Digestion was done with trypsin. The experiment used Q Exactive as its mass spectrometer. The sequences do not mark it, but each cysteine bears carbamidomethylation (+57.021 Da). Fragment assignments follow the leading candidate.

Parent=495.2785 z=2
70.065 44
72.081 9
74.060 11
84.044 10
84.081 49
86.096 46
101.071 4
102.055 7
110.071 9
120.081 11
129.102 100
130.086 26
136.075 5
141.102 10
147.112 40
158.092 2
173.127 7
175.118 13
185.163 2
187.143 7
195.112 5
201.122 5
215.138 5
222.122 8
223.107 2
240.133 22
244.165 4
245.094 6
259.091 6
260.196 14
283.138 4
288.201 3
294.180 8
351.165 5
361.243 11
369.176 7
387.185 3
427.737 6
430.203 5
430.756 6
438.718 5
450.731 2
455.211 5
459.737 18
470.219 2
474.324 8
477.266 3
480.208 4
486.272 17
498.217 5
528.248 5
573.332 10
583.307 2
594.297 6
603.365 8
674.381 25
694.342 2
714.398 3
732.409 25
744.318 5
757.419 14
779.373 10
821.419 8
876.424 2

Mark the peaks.
74.06 = T immonium, 84.04 = E-H2O immonium, 84.08 = K-NH3 immonium, 86.10 = L/I immonium, 102.06 = a1, 129.10 = y1-H2O, 130.09 = y1-NH3, 147.11 = y1, 240.13 = b2-H2O, 260.20 = y2, 361.24 = y3, 369.18 = b3-H2O, 387.19 = b3, 430.76 = y7^2+, 474.32 = y4, 486.27 = parent-H2O^2+, 498.22 = b4-H2O, 603.37 = y5, 714.40 = y6-H2O, 732.41 = y6

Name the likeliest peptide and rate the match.
EKEEITLK [99%]

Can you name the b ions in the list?
b3.

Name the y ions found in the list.
y1, y2, y3, y4, y5, y6 and y7.

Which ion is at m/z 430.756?
What appears at m/z 430.756 is y7^2+, namely the last 7 residues (KEEITLK), charge 2+.